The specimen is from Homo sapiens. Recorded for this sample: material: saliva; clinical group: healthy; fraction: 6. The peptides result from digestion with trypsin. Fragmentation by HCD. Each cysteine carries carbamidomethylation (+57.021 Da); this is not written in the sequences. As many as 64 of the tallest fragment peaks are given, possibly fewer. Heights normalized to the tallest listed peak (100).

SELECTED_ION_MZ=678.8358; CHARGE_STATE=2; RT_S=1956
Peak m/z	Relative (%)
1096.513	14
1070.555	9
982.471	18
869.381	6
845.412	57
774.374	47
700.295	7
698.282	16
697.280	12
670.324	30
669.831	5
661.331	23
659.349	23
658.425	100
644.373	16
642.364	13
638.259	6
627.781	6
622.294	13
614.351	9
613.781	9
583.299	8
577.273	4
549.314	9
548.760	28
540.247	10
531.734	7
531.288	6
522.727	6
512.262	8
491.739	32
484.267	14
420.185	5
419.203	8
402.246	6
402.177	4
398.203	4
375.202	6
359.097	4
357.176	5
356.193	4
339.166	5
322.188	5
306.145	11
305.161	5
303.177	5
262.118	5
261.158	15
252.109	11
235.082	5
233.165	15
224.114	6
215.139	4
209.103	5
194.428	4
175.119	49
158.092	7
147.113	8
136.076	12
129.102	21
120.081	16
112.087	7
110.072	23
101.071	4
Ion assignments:
- y1 +R, 175.12
- y2 +Q, 303.18
- y3 +V, 402.25
- y4 +E, 531.29
- y5 +Q, 659.35
- y6 +N[Deamidated], 774.37
- y7 +A, 845.41
- y8 +H, 982.47
- y8++, 491.74
- y9 +N, 1096.51
- y9++, 548.76
- y10++ +F, 622.29
- b2 +LF, 261.16
- b3 +N, 375.20
- b4 +H, 512.26
- b5 +A, 583.30
- y1-NH3, 158.09
- y9-NH3++, 540.25
- y10-NH3++, 613.78
- a2, 233.17
- a4, 484.27
- prec-H2O++, 669.83
- prec-NH3++, 670.32
- internal HA, 209.10
- internal NH-CO, 224.11
- internal NH, 252.11
- internal FN, 262.12
- internal QEV-H2O, 339.17
- internal QEV, 357.18
- imm Q, 101.07
- imm H, 110.07
- imm R-NH3, 112.09
- imm F, 120.08
Best candidate: LFNHAN[Deamidated]QEVQR
Est. probability: 0.95
Matched intensity: 59%; Backbone bonds with an ion: 10 of 10; Order not shown by the fragments: none